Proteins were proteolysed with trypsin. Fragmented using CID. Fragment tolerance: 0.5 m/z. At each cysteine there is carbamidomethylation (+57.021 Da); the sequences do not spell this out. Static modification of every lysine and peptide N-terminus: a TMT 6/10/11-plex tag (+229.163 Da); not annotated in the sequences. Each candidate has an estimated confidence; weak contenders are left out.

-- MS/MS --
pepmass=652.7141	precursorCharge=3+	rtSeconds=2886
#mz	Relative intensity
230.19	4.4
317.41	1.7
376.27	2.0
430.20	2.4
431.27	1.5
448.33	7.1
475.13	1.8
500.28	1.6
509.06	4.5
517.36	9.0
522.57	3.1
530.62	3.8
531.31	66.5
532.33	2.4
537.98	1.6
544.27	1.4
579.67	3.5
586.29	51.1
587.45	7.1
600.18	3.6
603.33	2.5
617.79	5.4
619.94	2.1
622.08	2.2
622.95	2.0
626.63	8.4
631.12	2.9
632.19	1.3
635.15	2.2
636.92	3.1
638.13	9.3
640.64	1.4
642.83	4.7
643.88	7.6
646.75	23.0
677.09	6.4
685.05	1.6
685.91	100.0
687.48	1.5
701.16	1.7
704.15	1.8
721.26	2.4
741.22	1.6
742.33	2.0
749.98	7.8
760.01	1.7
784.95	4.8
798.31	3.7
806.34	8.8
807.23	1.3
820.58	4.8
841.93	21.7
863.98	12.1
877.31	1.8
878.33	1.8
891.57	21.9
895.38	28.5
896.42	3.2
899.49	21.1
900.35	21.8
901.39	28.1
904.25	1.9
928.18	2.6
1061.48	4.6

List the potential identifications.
{"SASQTKPPDGALAVR": "high, 99%"}

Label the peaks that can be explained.
y6: 586.29
y8 +PD: 798.31
y9 +P: 895.38
y9(2+): 448.33
y10(2+) +K: 626.63
y13(2+) +SQT: 784.95
y14(2+) +A: 820.58
b4: 603.33
b6 +TK: 1061.48
b6(2+): 531.31
b7(2+) +P: 579.67
b9(2+) +PD: 685.91
b11(2+) +GA: 749.98
b12(2+) +L: 806.34
b13(2+) +A: 841.93
b14(2+) +V: 891.57
parent-H2O(3+): 646.75
y6 isotope: 587.45
y9 isotope: 896.42

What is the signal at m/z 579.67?
The m/z 579.67 peak is b7(2+), meaning the first 7 residues (SASQTKP), charge 2+.

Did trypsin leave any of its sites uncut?
The peptide contains none.

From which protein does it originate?
Glutamate receptor-interacting protein 1 (Grip1, Q925T6), residues 26 to 40.

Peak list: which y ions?
y6, y8, y9, y10, y13 and y14.